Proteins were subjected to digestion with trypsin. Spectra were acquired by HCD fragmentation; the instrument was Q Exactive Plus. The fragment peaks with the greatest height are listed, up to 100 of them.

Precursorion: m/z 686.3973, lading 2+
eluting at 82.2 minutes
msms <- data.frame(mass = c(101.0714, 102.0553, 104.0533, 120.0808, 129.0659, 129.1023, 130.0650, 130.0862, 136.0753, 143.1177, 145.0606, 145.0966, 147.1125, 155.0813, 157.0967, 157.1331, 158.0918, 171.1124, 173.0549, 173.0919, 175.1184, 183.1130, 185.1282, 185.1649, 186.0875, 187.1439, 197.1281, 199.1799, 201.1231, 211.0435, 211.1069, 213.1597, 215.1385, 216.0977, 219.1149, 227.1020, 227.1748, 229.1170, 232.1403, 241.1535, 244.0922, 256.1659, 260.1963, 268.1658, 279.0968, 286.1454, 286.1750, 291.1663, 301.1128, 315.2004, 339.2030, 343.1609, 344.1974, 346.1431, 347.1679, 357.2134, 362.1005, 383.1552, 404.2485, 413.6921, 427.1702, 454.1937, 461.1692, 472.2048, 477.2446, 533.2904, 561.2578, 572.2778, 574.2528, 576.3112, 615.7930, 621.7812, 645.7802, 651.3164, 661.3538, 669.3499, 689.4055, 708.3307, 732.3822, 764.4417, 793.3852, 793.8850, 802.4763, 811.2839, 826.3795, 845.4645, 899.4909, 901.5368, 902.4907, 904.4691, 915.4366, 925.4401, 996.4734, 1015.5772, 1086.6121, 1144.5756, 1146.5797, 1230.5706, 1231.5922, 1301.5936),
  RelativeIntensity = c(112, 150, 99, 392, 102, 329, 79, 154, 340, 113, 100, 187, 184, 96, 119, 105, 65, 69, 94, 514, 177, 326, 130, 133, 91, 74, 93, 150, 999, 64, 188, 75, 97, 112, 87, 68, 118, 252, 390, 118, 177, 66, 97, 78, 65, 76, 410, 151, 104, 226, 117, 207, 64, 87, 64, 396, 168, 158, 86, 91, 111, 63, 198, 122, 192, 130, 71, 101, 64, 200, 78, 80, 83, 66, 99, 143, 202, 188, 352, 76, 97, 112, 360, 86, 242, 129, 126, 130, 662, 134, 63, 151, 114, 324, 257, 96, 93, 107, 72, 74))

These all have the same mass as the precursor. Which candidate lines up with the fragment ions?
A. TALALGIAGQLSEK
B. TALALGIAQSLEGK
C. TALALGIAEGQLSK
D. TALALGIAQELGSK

Choice D, TALALGIAQELGSK. Matched b and y fragment ions: 10 for A, 11 for B, 10 for C and 13 for D.

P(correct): 99%
Fragment matches: imm. Q at 101.07, imm. E at 102.06, y1-H2O at 129.10, y1-NH3 at 130.09, a2 at 145.10, y1 at 147.11, b2-H2O at 155.08, b2 at 173.09, ALA internal at 256.17, b3-H2O at 268.17, b3 at 286.18, y3 at 291.17, b4-H2O at 339.20, b4 at 357.21, y4 at 404.25, y5 at 533.29, y6 at 661.35, y7 at 732.38, y8 at 845.46, y9 at 902.49, y10 at 1015.58, y11 at 1086.61